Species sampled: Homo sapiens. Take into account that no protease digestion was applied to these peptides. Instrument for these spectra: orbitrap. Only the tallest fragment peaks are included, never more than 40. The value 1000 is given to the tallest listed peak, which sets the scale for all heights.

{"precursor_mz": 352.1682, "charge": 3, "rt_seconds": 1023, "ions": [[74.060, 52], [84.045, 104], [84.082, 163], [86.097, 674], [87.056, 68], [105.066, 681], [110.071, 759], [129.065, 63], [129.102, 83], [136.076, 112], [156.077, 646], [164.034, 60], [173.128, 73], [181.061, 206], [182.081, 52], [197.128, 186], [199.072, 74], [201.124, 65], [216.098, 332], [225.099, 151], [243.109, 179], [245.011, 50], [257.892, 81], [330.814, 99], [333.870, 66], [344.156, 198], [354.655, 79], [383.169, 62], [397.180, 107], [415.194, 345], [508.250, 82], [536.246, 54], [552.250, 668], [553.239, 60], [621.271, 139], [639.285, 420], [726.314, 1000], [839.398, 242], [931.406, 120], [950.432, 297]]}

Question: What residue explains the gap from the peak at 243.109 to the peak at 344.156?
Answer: The residue mass of threonine (T) is 101.048, which matches the gap of 101.047.

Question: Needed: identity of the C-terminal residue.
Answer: Histidine, H.

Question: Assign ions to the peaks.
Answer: 156.077 y1; 243.109 y2; 344.156 y3; 415.194 y4; 552.250 y5; 639.285 y6; 726.314 y7; 839.398 y8; 216.098 b2; 225.099 y2-18; 397.180 y4-18; 621.271 y6-18; 354.655 y7-18^2+; 950.432 y9-17; 199.072 b2-17; 173.128 int IS-28; 201.124 int IS; 383.169 int SSHA; 74.060 immonium T; 84.045 immonium Q-17; 86.097 immonium L/I; 110.071 immonium H

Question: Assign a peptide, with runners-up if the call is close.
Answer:
* SQISSHATSH (prob. 0.99)

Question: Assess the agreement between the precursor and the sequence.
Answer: Error in ppm: -1.1 (calculated m/z 352.1686).

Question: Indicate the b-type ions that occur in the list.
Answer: b2.

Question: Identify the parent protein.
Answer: E3 ubiquitin-protein ligase Arkadia (RNF111, Q6ZNA4), residues 694 to 703.

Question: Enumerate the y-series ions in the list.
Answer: y1, y2, y3, y4, y5, y6, y7 and y8.